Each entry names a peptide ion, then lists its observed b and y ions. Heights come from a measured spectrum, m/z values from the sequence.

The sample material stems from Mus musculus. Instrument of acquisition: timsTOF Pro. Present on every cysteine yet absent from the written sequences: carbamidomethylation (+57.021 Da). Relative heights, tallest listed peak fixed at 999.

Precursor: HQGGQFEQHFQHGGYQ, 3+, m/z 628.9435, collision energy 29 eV
310.140	341	y2
328.151	428	b6++
424.183	285	y4
487.217	943	y8++
508.226	452	b5
525.231	959	b9++
551.247	444	y9++
561.242	468	y5
655.295	365	b6
662.794	999	b11++
731.324	396	b12++
759.835	436	b13++
784.337	174	b7
788.345	507	b14++
810.353	396	y14++
836.369	404	y7
869.877	904	b15++
874.382	682	y15++
912.396	396	b8
973.427	357	y8

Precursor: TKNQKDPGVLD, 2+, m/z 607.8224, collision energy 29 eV
403.219	556	y4
472.251	999	b4
500.271	840	y5
600.346	556	b5
615.298	715	y6
715.373	919	b6
869.448	795	b8
871.452	238	y8
968.516	284	b9
985.495	590	y9

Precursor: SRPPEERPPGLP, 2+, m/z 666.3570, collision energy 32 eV
383.229	468	y4
480.282	999	y5
567.289	632	b5
636.383	607	y6
765.425	266	y7
852.432	114	b7
894.468	531	y8
991.521	240	y9
1088.573	645	y10

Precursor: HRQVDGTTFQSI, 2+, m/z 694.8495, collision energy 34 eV
521.294	999	b4
636.321	698	b5
693.343	356	b6
696.356	931	y6
753.378	821	y7
895.438	356	b8
1095.532	999	y10

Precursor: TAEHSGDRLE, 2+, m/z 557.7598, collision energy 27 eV
417.246	765	y3
439.194	210	b4
526.226	620	b5
589.294	161	y5
676.326	999	y6
698.274	354	b7
813.385	379	y7
942.428	330	y8

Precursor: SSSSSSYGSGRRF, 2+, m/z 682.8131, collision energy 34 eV
322.187	464	y2
349.135	669	b4
478.288	749	y3
622.342	999	y5
679.363	633	y6
842.427	178	y7
929.459	321	y8
1016.491	89	y9
1043.439	473	b11
1103.523	178	y10

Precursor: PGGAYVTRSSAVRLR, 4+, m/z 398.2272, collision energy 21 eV
394.741	603	y7++
446.203	363	b5
488.746	429	b10++
523.315	694	y9++
524.265	669	b11++
543.373	438	y4
545.272	380	b6
572.849	669	y10++
614.410	289	y5
654.381	999	y11++
689.899	586	y12++
788.474	74	y7

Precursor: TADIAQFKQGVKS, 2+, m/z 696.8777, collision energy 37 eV
390.235	452	y4
401.203	964	b4
472.240	460	b5
518.293	565	y5
600.299	591	b6
646.388	869	y6
747.367	895	b7
793.457	999	y7
875.462	573	b8
921.515	348	y8
992.552	964	y9
1003.521	174	b9
1060.542	330	b10

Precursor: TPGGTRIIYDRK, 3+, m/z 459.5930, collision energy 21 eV
303.214	386	y2
398.737	404	b8++
418.241	318	y3
532.814	191	y8++
561.325	381	y9++
581.304	291	y4
589.836	999	y10++
638.362	313	y11++
683.383	54	b7
694.388	227	y5
796.468	200	b8
807.472	313	y6